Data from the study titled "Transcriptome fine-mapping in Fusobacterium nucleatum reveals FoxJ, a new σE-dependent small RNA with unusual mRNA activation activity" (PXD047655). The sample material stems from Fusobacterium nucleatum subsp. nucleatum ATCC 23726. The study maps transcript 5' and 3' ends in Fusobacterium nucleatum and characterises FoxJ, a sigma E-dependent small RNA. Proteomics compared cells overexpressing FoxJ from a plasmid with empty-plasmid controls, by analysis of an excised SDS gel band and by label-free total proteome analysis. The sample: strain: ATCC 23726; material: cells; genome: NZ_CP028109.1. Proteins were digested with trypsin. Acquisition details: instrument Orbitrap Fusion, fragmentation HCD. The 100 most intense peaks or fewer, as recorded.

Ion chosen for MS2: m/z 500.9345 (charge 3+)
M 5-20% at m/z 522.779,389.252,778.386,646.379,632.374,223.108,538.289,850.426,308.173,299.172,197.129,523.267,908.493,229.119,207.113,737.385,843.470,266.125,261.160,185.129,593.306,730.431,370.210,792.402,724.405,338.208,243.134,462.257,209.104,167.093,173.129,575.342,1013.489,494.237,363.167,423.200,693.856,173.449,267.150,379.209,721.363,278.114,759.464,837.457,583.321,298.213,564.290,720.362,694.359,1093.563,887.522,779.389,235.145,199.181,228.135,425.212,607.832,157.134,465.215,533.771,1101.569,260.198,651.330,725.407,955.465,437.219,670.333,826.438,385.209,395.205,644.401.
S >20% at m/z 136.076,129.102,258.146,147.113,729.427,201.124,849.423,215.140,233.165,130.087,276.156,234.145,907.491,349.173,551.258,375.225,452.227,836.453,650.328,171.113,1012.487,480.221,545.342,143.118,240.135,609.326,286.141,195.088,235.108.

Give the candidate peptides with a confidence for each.
LFFSYNPSGVGGKK 99%

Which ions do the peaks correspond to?
129.102 y1-H2O | 130.087 y1-NH3 | 136.076 immonium Y | 147.113 y1 | 233.165 a2 | 261.160 b2 | 389.252 y4 | 545.342 y6 | 632.374 y7 | 729.427 y8 | 730.431 y8 iso1 | 826.438 y9-NH3 | 843.470 y9 | 1093.563 y11
Looks chimeric with: LGDLGHAVQAYVEK [z=3] - 171.113 b2 | 276.156 y2 | 286.141 b3 | 375.225 y3 | 538.289 y4 | 593.306 b6 | 609.326 y5 | 737.385 y6 | 836.453 y7 | 907.491 y8 | 1101.569 y10